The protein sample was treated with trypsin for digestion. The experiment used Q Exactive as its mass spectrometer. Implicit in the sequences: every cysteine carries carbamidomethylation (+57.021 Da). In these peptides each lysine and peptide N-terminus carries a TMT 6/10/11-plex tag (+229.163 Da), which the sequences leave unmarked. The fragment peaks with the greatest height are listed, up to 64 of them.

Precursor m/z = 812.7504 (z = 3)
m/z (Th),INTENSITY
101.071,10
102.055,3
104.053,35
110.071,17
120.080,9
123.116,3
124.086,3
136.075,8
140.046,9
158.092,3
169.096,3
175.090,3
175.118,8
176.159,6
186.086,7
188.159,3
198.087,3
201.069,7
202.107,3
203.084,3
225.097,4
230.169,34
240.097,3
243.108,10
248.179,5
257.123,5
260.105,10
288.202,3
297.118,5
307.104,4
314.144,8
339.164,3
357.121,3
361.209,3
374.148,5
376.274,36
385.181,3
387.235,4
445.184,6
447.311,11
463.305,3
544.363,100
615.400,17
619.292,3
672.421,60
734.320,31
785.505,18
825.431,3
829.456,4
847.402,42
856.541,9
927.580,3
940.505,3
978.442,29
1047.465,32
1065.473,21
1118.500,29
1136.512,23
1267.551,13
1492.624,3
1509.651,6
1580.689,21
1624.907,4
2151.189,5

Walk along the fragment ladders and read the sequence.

The 3+ precursor at m/z 812.7504 corresponds to a neutral mass of 2435.229 Da.

Here is the y series, read from the C-terminus and starting from water plus a proton (19.018):
y1 376.274: +357.256 = K(+229.16)
y2 447.311: +71.037 = A
y3 544.363: +97.052 = P
y4 615.400: +71.037 = A
y5 672.421: +57.021 = G
y6 785.505: +113.084 = L/I
y7 856.541: +71.036 = A
y8 927.580: +71.039 = A
Last y -> MH+ (whole peptide): 1508.66 = a gap, left open

Reading the b ions from the N-terminus, with a proton (1.007) as the start:
b1 361.209: +360.202 = M with the terminal +229.16
b3 619.292: +258.083 = a mass that would fit E + E
b4 734.320: +115.028 = D
b5 847.402: +113.082 = L/I
b6 978.442: +131.040 = M
b7 1065.473: +87.031 = S
b8 1136.512: +71.039 = A
b9 1267.551: +131.039 = M
b11 1509.651: +242.100 = possibly N + Q
b12 1580.689: +71.038 = A

Result: M[258.083]DLMSAM[242.100]AALGAPAK, incomplete where a mass is shown. L is written for L/I.

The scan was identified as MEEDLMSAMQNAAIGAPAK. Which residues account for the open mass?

EE weighs 258.085, for the gap of 258.083.
QN weighs 242.102, for the gap of 242.100.
The whole peptide comes to 2435.226 Da, against 2435.229 measured.

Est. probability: 99%
What each peak is: 376.274: y1, 447.311: y2, 544.363: y3, 615.400: y4, 672.421: y5, 785.505: y6, 856.541: y7, 927.580: y8, 361.209: b1, 619.292: b3, 734.320: b4, 847.402: b5, 978.442: b6, 1065.473: b7, 1136.512: b8, 1267.551: b9, 1509.651: b11, 1580.689: b12, 1047.465: b7-H2O, 1118.500: b8-H2O, 1492.624: b11-NH3, 158.092: NA-CO internal, 169.096: AP internal, 175.090: AM-CO internal, 186.086: NA internal, 203.084: AM internal, 243.108: QN internal, 257.123: NAA internal, 260.105: MQ internal, 314.144: QNA internal, 374.148: MQN internal, 385.181: QNAA internal, 445.184: AMQN internal, 101.071: Imm-Q, 102.055: Imm-E, 104.053: Imm-M, 230.169: intact tag